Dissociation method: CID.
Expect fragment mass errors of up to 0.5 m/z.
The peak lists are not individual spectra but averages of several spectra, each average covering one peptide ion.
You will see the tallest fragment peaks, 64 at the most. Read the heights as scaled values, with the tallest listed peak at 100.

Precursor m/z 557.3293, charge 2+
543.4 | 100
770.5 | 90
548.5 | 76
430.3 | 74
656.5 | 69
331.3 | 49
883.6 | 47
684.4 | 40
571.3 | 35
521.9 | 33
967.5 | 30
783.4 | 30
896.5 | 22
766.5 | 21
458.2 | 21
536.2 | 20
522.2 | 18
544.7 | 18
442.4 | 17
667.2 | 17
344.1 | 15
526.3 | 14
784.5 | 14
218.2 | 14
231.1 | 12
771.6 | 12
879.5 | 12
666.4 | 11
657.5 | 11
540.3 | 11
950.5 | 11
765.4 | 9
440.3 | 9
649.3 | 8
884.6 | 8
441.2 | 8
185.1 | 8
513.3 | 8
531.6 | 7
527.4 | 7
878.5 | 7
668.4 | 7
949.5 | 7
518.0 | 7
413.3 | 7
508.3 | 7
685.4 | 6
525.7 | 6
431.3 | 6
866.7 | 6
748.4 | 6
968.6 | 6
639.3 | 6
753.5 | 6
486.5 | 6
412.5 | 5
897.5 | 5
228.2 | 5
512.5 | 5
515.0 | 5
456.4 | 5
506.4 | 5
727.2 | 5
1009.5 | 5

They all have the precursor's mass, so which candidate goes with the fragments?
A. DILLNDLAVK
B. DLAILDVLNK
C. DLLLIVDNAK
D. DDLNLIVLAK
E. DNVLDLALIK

DDLNLIVLAK, option D. Matched b and y ion counts: 3 for A, 3 for B, 4 for C, 16 for D and 3 for E.

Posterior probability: 99%
Peaks accounted for: y2 218.2; b2 231.1; y3 331.3; b3 344.1; y4-NH3 413.3; y4 430.3; y4 isotope 431.3; b4-H2O 440.3; y8++ 442.4; b4 458.2; y5-NH3 526.3; y5 543.4; precursor-H2O++ 548.5; b5 571.3; y6 656.5; y6 isotope 657.5; b6-H2O 666.4; b6 684.4; b6 isotope 685.4; y7-NH3 753.5; b7-H2O 765.4; b7-NH3 766.5; y7 770.5; y7 isotope 771.6; b7 783.4; b7 isotope 784.5; b8-H2O 878.5; b8-NH3 879.5; y8 883.6; y8 isotope 884.6; b8 896.5; b8 isotope 897.5; b9-H2O 949.5; b9-NH3 950.5; b9 967.5; b9 isotope 968.6